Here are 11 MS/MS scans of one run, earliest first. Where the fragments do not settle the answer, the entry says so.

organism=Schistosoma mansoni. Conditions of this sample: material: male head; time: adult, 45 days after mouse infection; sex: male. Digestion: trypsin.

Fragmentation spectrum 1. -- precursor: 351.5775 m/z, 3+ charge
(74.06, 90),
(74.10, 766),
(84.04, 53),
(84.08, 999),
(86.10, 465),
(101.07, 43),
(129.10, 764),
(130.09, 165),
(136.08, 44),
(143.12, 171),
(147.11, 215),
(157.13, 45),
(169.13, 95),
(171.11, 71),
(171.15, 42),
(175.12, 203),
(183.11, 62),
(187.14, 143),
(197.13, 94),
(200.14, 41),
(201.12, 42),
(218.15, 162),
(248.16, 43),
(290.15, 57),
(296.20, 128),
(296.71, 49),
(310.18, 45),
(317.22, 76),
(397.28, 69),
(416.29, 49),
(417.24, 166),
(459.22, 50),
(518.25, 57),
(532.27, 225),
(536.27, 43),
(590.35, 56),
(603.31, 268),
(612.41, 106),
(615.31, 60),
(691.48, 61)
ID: KALKPVVVAK
Confidence: 0.99
Modifications: none | Precursor mass error: -1.0 ppm | Cleavages seen: 6 of 9 | Precursor neutral mass: 1051.711 Da
Peaks accounted for: 147.11 -> y1 | 74.06 -> y1(2+) | 218.15 -> y2 | 317.22 -> y3 | 416.29 -> y4 | 612.41 -> y6 | 200.14 -> b2 | 129.10 -> y1-18 | 130.09 -> y1-17 | 201.12 -> y2-17 | 183.11 -> b2-17 | 296.20 -> b3-17 | 84.08 -> imm. K-17 | 86.10 -> imm. L/I

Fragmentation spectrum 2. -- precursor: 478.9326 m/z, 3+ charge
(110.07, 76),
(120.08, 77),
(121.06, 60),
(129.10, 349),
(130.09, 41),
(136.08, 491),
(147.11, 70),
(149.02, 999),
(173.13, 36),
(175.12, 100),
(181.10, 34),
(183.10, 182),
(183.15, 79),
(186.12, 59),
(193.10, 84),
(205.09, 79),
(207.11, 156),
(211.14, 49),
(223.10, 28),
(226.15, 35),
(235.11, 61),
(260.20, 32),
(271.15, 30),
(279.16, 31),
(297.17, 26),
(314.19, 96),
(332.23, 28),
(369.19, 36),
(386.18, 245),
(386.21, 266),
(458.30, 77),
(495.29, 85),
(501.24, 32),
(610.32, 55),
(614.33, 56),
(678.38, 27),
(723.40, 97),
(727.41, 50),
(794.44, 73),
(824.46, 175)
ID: RNDPKPLIDPNR
Confidence: 0.99
Modifications: none | Precursor mass error: +1.4 ppm | Cleavages seen: 8 of 11 | Precursor neutral mass: 1433.776 Da
Peaks accounted for: 175.12 -> y1 | 386.21 -> y3 | 501.24 -> y4 | 614.33 -> y5 | 727.41 -> y6 | 824.46 -> y7 | 271.15 -> b2 | 386.18 -> b3 | 369.19 -> y3-17 | 297.17 -> b5-18(2+)

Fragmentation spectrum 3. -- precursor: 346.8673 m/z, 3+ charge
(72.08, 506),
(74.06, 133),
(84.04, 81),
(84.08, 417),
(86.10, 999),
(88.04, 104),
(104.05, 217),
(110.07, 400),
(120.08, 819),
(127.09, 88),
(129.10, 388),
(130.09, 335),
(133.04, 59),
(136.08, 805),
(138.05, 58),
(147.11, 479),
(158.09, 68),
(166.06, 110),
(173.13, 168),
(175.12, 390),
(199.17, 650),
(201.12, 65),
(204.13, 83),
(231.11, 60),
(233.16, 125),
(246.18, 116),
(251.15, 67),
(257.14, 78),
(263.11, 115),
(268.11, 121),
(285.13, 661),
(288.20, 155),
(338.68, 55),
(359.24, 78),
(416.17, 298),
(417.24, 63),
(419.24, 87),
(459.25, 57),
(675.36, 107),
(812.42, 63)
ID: LLHGVC[Carbamidomethyl]ALR
Confidence: 0.99
Modifications: carbamidomethylation on C6 | Precursor mass error: -0.3 ppm | Cleavages seen: 5 of 8 | Precursor neutral mass: 1037.580 Da
Peaks accounted for: 175.12 -> y1 | 288.20 -> y2 | 359.24 -> y3 | 675.36 -> y6 | 812.42 -> y7 | 158.09 -> y1-17 | 72.08 -> imm. V | 86.10 -> imm. L/I | 110.07 -> imm. H | 133.04 -> imm. C(cam)

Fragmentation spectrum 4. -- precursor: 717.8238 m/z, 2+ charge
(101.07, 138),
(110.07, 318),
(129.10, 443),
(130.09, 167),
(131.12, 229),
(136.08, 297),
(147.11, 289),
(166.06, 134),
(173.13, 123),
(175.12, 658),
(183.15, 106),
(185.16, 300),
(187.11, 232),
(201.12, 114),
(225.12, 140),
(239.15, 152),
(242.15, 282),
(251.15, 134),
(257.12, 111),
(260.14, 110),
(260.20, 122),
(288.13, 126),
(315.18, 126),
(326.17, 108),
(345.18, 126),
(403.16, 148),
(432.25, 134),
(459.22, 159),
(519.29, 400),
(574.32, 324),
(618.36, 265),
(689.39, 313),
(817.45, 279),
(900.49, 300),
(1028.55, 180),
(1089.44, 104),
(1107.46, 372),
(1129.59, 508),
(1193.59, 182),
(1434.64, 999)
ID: VIDEC[Carbamidomethyl]EDGWRR
Confidence: 0.90
Modifications: carbamidomethylation on C5 | Precursor mass error: -1.9 ppm | Cleavages seen: 4 of 10 | Precursor neutral mass: 1433.633 Da
Peaks accounted for: 175.12 -> y1 | 574.32 -> y4 | 345.18 -> y5(2+) | 1107.46 -> y8 | 1089.44 -> y8-18 | 185.16 -> a2 | 1434.64 -> precursor
Likely interfering peptide: IQTQM[Oxidation]QAVSGLSR [z=2] - 242.15 -> b2 | 432.25 -> y4 | 519.29 -> y5 | 618.36 -> y6 | 689.39 -> y7 | 817.45 -> y8 | 1193.59 -> y11

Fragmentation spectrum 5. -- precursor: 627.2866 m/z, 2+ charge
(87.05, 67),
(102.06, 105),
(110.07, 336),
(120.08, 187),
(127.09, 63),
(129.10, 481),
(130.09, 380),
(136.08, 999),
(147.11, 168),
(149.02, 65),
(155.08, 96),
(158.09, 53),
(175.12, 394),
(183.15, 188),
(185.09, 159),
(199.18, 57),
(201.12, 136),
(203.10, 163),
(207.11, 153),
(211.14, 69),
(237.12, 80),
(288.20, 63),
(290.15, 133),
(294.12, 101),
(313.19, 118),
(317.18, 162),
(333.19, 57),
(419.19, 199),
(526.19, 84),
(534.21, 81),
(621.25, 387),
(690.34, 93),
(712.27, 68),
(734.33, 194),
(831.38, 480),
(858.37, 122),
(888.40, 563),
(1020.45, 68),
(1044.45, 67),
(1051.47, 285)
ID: TTYGPLSDEDR
Confidence: 0.99
Modifications: none | Precursor mass error: +1.2 ppm | Cleavages seen: 9 of 10 | Precursor neutral mass: 1252.559 Da
Peaks accounted for: 175.12 -> y1 | 290.15 -> y2 | 419.19 -> y3 | 534.21 -> y4 | 621.25 -> y5 | 734.33 -> y6 | 831.38 -> y7 | 888.40 -> y8 | 1051.47 -> y9 | 203.10 -> b2 | 158.09 -> y1-17 | 185.09 -> b2-18 | 127.09 -> GP-28 internal | 155.08 -> GP internal | 183.15 -> PL-28 internal | 201.12 -> LS internal | 211.14 -> PL internal | 102.06 -> imm. E | 136.08 -> imm. Y

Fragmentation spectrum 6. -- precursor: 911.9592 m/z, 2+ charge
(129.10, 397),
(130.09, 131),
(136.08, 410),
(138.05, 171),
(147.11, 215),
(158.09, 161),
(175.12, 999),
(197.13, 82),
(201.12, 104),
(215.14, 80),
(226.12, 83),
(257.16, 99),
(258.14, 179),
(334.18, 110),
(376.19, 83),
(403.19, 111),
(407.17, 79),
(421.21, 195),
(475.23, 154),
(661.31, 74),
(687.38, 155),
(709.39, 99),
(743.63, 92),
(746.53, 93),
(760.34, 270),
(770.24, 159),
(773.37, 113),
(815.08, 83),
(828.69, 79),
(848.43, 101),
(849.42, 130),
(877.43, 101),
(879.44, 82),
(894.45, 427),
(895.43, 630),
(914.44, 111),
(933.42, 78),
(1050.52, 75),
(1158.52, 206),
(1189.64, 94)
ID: DAHTVHGTNPQYLLEK
Confidence: 0.85
Close rivals: anything else (0.15)
Modifications: none | Precursor mass error: +1.6 ppm | Cleavages seen: 4 of 15 | Precursor neutral mass: 1821.904 Da
Peaks accounted for: 147.11 -> y1 | 661.31 -> b6 | 933.42 -> b9 | 1158.52 -> b11 | 129.10 -> y1-18 | 130.09 -> y1-17 | 258.14 -> y2-18 | 407.17 -> b4-18 | 136.08 -> imm. Y

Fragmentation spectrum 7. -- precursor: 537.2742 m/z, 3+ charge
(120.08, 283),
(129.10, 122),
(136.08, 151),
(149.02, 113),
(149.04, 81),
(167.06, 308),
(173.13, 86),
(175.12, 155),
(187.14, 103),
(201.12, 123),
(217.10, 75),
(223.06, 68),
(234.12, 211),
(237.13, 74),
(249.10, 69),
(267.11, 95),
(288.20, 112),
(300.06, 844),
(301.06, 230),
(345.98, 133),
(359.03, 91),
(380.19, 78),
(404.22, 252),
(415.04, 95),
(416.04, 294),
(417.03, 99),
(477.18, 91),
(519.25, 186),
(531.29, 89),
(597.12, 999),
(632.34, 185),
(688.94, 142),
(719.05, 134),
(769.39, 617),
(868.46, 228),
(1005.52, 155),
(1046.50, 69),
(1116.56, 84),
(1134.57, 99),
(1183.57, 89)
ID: NFTIEHVHIDAASR
Confidence: 0.99
Modifications: none | Precursor mass error: -0.1 ppm | Cleavages seen: 8 of 13 | Precursor neutral mass: 1608.801 Da
Peaks accounted for: 175.12 -> y1 | 404.22 -> y4 | 519.25 -> y5 | 632.34 -> y6 | 769.39 -> y7 | 868.46 -> y8 | 1005.52 -> y9 | 1134.57 -> y10 | 1116.56 -> y10-18 | 234.12 -> a2 | 380.19 -> IEH internal | 120.08 -> imm. F

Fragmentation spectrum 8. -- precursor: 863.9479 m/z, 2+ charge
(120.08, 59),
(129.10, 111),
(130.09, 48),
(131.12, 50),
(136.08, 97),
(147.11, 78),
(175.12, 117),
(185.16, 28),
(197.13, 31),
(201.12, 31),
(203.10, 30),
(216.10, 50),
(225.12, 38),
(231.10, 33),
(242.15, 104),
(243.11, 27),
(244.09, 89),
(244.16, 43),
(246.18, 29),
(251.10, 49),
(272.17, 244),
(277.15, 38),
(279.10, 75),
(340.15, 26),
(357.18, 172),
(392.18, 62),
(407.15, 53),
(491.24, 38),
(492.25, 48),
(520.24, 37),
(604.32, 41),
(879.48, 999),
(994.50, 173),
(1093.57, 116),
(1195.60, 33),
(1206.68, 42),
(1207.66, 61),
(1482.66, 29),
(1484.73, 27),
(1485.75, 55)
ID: LQDYLVDPNAAHLTR selected as M+1
Confidence: 0.90
Modifications: none | Cleavages seen: 7 of 14 | Precursor neutral mass: 1725.881 Da (M+1 peak)
Peaks accounted for: 175.12 -> y1 | 879.48 -> y8 | 994.50 -> y9 | 1093.57 -> y10 | 242.15 -> b2 | 357.18 -> b3 | 520.24 -> b4 | 225.12 -> b2-17 | 340.15 -> b3-17 | 216.10 -> QD-28 internal | 244.09 -> QD internal | 251.10 -> DY-28 internal | 277.15 -> YL internal | 279.10 -> DY internal | 392.18 -> DYL internal | 407.15 -> QDY internal | 491.24 -> PNAAH internal | 604.32 -> PNAAHL internal | 136.08 -> imm. Y

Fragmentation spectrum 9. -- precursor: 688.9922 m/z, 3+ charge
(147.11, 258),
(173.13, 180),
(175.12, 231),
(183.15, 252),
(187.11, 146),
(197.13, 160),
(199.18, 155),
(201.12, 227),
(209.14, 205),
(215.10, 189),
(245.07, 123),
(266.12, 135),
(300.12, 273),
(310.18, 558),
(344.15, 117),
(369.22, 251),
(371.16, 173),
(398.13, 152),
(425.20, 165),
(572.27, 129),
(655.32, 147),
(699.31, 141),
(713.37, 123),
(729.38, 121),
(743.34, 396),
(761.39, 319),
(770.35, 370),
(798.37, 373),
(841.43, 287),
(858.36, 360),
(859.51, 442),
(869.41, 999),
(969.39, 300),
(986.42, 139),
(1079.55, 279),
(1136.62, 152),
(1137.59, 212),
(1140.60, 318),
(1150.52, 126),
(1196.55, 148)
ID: VDELFHGAPIQDGNFDYK
Confidence: 0.99
Modifications: none | Precursor mass error: -2.0 ppm | Cleavages seen: 11 of 17 | Precursor neutral mass: 2063.955 Da
Peaks accounted for: 147.11 -> y1 | 310.18 -> y2 | 425.20 -> y3 | 572.27 -> y4 | 743.34 -> y6 | 858.36 -> y7 | 986.42 -> y8 | 1196.55 -> y10 | 215.10 -> b2 | 344.15 -> b3 | 798.37 -> b7 | 869.41 -> b8 | 1079.55 -> b10 | 969.39 -> y8-17 | 187.11 -> a2 | 245.07 -> DE internal | 266.12 -> HGA internal

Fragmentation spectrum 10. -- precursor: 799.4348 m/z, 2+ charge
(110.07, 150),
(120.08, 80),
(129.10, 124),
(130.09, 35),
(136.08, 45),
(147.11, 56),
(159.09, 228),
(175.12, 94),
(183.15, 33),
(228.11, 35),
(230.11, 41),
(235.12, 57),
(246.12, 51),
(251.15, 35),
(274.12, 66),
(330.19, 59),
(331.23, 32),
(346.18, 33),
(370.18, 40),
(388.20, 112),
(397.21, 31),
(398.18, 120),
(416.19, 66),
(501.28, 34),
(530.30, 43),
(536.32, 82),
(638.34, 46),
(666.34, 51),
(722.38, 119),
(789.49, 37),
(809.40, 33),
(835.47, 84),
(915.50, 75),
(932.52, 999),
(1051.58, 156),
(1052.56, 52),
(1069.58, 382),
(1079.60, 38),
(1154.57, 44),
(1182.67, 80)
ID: AASWIHPLGETFIR
Confidence: 0.90
Modifications: none | Precursor mass error: +8.6 ppm | Cleavages seen: 8 of 13 | Precursor neutral mass: 1596.855 Da
Peaks accounted for: 175.12 -> y1 | 536.32 -> y4 | 722.38 -> y6 | 835.47 -> y7 | 932.52 -> y8 | 1069.58 -> y9 | 1182.67 -> y10 | 230.11 -> b3 | 416.19 -> b4 | 666.34 -> b6 | 1051.58 -> y9-18 | 1052.56 -> y9-17 | 398.18 -> b4-18 | 388.20 -> a4 | 638.34 -> a6 | 235.12 -> HP internal | 246.12 -> SW-28 internal | 251.15 -> IH internal | 274.12 -> SW internal | 397.21 -> PLGE internal | 120.08 -> imm. F | 159.09 -> imm. W

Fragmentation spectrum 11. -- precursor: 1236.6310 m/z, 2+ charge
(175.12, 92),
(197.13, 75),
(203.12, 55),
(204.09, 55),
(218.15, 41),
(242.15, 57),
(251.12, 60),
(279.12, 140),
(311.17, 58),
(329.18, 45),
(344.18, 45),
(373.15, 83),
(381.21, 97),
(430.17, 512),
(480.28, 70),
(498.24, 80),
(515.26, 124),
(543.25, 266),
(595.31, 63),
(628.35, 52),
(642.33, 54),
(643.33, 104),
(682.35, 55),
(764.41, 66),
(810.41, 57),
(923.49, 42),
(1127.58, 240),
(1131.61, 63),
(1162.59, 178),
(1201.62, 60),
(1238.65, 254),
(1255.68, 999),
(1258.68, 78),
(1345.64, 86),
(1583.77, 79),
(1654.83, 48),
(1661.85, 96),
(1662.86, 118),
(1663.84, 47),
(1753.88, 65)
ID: FMIQSIVAPDDPRPTTEQLWK
Confidence: 0.60
Close rivals: anything else (0.40)
Precursor neutral mass: 2471.247 Da
Peaks accounted for: 1255.68 -> y10 | 628.35 -> y10(2+) | 279.12 -> b2 | 1238.65 -> y10-17 | 251.12 -> a2 | 311.17 -> IQS-18 internal | 329.18 -> IQS internal | 682.35 -> PRPTTE internal